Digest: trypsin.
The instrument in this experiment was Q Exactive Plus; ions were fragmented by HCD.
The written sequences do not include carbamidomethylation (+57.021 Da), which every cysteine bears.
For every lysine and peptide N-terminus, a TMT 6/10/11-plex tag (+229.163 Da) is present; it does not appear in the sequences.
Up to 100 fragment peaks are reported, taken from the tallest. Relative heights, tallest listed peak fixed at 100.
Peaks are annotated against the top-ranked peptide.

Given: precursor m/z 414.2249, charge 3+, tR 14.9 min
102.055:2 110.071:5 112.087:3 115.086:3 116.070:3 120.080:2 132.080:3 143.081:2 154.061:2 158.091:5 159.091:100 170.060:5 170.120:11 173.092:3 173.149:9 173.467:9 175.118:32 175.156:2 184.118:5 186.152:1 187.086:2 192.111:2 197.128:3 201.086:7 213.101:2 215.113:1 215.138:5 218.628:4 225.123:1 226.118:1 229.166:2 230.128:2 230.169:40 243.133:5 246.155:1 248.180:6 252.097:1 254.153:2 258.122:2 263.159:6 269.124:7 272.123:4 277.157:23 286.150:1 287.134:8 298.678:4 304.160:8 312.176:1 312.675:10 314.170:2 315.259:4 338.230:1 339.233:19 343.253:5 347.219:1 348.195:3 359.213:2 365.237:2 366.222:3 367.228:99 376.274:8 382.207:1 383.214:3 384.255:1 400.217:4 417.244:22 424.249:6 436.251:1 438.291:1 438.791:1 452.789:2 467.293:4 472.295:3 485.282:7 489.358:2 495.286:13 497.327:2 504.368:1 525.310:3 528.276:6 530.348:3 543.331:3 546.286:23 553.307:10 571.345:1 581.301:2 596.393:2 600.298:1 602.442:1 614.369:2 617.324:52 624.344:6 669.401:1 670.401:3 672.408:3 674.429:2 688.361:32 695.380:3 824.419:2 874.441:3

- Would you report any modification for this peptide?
  No modification to report.

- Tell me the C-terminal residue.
  Arginine (R).

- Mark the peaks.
  175.12: y1, 304.16: y2, 417.24: y3, 546.29: y4, 617.32: y5, 688.36: y6, 874.44: y7, 367.23: b1, 184.12: b1^2, 553.31: b2, 277.16: b2^2, 624.34: b3, 312.68: b3^2, 695.38: b4, 348.20: b4^2, 824.42: b5, 158.09: y1-NH3, 286.15: y2-H2O, 287.13: y2-NH3, 400.22: y3-NH3, 528.28: y4-H2O, 600.30: y5-NH3, 339.23: a1, 525.31: a2, 115.09: internal-AA-CO, 143.08: internal-AA, 173.09: internal-AE-CO, 201.09: internal-AE, 215.14: internal-EI-CO, 225.12: internal-EI-H2O, 230.13: internal-WA-CO, 243.13: internal-EI, 258.12: internal-WA, 272.12: internal-AAE, 314.17: internal-AEI, 102.06: E immonium, 110.07: H immonium, 112.09: R-NH3 immonium, 159.09: W immonium, 230.17: intact tag

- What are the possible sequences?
  1. HWAAEIER (near certain)

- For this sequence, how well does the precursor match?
  Referenced to the computed m/z of 414.2260, the error is -2.8 ppm.

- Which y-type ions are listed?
  y1, y2, y3, y4, y5, y6 and y7.